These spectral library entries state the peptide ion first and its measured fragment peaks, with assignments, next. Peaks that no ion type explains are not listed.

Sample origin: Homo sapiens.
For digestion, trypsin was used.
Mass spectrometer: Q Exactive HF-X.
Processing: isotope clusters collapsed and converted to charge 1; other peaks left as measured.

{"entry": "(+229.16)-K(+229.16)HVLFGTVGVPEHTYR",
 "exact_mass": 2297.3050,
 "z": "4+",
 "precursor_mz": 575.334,
 "MZ": [102.055,110.071,120.081,136.076,175.119,230.170,439.230,705.332,724.486,802.383,823.555,936.639,958.471,1083.707,1140.729,1213.781,1223.766,1241.775,1322.830,1340.844,1397.863],
 "abundance": [8,83,31,52,21,89,12,9,26,100,39,45,10,20,43,28,60,69,9,9,60],
 "annotation": ["immonium E","immonium H","immonium F","immonium Y","y1+","whole tag","y3+","y5+","b2+","y6+","b3+","b4+","y8+","b5+","b6+","a7+","b7-H2O+","b7+","b8-H2O+","b8+","b9+"]}
Chance of being right: 0.99

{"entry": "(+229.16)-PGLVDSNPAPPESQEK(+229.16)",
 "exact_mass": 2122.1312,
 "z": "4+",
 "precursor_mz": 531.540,
 "MZ": [102.055,230.170,308.186,324.155,376.276,384.244,469.334,497.328,505.316,596.397,616.350,711.426,720.408,798.457,912.498,1043.557,1063.560],
 "abundance": [9,100,7,11,91,8,9,43,41,15,9,21,14,8,22,34,16],
 "annotation": ["immonium E","whole tag","y3-H2O++","internal-PPE","y1+","b2+","a3+","b3+","y2+","b4+","y3-NH3+","b5+","y4+","b6+","b7+","y7+","b9-NH3+"]}
Chance of being right: 0.99

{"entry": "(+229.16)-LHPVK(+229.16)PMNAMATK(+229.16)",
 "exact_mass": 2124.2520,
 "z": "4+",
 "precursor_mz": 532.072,
 "MZ": [104.053,110.071,230.170,315.261,343.143,343.257,345.237,376.276,452.321,477.325,480.316,548.363,554.391,1033.698,1347.845,1375.841],
 "abundance": [11,20,100,7,8,19,4,42,5,12,28,21,4,17,4,5],
 "annotation": ["immonium M","immonium H","whole tag","a1+","internal-PMN","b1+","b5+++","y1+","a2+","y2+","b2+","y3+","internal-PVK(+229.16)","b5+","a8+","b8+"]}
Chance of being right: 0.99

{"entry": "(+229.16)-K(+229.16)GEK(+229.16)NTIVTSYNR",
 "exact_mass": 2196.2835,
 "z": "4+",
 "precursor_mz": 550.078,
 "MZ": [102.055,112.087,136.076,158.093,175.119,230.170,272.135,539.257,640.305,739.374,1244.793,1317.845,1345.842,1430.930,1458.923,1557.995,1641.033],
 "abundance": [12,8,23,10,49,100,7,5,14,9,5,22,23,16,11,9,5],
 "annotation": ["immonium E","immonium R-NH3","immonium Y","y1-NH3+","y1+","whole tag","y2-NH3+","y4+","y5+","y6+","b5+","a6+","b6+","a7+","b7+","b8+","b9-H2O+"]}
Chance of being right: 0.99

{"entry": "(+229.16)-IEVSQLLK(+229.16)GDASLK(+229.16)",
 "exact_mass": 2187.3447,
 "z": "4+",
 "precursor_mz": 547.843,
 "MZ": [101.071,102.055,198.087,216.098,230.170,315.259,343.254,376.275,444.303,471.349,472.297,489.360,530.313,543.370,571.365,576.392,584.434,640.386,643.398,647.429,658.397,758.461,768.444,786.456,819.477,899.540,1158.725,1176.735,1271.809,1289.819,1369.880,1402.904,1513.938,1523.906,1541.931],
 "abundance": [14,4,5,9,77,8,18,100,6,7,71,39,19,10,46,27,6,41,15,19,24,9,12,53,17,13,5,62,7,63,10,29,6,6,15],
 "annotation": ["immonium Q","immonium E","internal-SQ-H2O","internal-SQ","whole tag","a1+","b1+","y1+","a2+","y2-H2O+","b2+","y2+","internal-K(+229.16)GD","a3+","b3+","y3+","internal-LLK(+229.16)","b4-H2O+","internal-LK(+229.16)GD","y4+","b4+","a5+","b5-H2O+","b5+","y6+","b6+","y7-H2O+","y7+","y8-H2O+","y8+","b8+","y9+","y10-NH3+","b10-H2O+","b10+"]}
Chance of being right: 0.99